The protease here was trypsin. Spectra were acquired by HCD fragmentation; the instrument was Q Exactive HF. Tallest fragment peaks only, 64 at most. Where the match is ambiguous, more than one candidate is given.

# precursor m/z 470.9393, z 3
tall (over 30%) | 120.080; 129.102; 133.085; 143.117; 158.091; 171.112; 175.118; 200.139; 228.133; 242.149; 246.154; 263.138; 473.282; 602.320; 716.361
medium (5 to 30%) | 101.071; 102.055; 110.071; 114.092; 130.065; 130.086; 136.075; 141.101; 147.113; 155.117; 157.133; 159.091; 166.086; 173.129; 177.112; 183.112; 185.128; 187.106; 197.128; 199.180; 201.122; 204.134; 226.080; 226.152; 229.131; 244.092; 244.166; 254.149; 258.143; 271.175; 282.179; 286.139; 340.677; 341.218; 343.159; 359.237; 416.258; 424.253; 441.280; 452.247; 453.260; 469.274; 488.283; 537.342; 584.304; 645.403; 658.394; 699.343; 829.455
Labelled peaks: {"y1 +R": 175.118, "y2 +A": 246.154, "y3 +L": 359.237, "y4 +G": 416.258, "y5 +G": 473.282, "y6 +E": 602.320, "y7 +N": 716.361, "y8 +L": 829.455, "b2 +NL": 228.133, "b3 +L": 341.218, "b5 +GA": 469.274, "y1-17": 158.091, "y2-17": 229.131, "y6-18": 584.304, "y7-17": 699.343, "b5-17": 452.247, "a2": 200.139, "a5": 441.280, "int(EGG-18)": 226.080, "int(LGA)": 242.149, "int(EGG)": 244.092, "immonium E": 102.055}
Ranking: {"NLLGAILNEGGLAR": "99%"}
Bonds covered: 11 of 13
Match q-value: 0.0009
Stretches of unproven order: N1-L2, G4-A5